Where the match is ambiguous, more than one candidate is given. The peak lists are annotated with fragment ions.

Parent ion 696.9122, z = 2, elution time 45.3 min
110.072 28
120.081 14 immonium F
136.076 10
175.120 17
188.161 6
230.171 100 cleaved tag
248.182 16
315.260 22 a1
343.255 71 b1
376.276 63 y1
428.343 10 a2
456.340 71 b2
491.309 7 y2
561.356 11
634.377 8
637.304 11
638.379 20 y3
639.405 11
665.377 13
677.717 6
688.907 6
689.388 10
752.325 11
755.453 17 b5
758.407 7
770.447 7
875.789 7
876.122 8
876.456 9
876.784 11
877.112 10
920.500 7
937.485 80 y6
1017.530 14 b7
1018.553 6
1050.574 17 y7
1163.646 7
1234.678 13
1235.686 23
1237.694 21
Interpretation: [TMT6plex]-LLPSDFDK[TMT6plex], probability 0.99
Elemental formula: C59[13C]8H107N11[15N]2O18
Monoisotopic mass: 1391.8066 Da
Precursor mass error: +2.3 ppm
Explained intensity: 63%
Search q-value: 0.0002
Taxon: Rattus norvegicus

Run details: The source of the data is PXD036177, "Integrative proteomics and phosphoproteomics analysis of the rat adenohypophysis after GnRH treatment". Species sampled: Rattus norvegicus. Recorded for this sample: material: adenohypophysis; multiplexed conditions: negative control and GnRH (gonadorelin) treated. Protease for the digest: trypsin. Peptides were fragmented with HCD and the spectra were recorded on Q Exactive HF.